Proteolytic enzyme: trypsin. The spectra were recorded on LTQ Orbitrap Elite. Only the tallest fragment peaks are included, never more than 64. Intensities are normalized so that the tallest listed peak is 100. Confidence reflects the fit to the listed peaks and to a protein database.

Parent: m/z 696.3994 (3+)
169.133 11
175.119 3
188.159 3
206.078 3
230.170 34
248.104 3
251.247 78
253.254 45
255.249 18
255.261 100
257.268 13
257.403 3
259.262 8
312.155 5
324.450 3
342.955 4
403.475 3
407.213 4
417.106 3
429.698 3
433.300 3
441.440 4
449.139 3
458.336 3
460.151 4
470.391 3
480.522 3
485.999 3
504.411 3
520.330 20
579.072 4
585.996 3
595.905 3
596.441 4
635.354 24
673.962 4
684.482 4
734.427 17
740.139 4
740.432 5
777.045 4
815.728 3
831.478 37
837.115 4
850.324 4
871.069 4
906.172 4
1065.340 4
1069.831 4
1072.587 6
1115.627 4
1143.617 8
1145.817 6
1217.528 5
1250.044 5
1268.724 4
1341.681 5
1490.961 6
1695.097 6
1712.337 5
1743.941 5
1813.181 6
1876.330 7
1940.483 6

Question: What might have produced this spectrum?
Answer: (+229.16)-PK(+229.16)PDC(+57.02)SLPVDSGK(+229.16)
Estimated confidence: 99%

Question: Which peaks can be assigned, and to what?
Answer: 230.170: cleaved tag, 433.300: y2+, 520.330: y3+, 635.354: y4+, 684.482: b2+, 734.427: y5+, 831.478: y6+, 1115.627: a6+, 1143.617: b6+, 1743.941: y12-NH3+

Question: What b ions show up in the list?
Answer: b2 and b6.

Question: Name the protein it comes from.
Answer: BPTI/Kunitz inhibitor domain-containing protein (MGAL_10B017983, A0A8B6HLE6), residues 28 to 40.

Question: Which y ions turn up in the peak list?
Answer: y2, y3, y4, y5 and y6.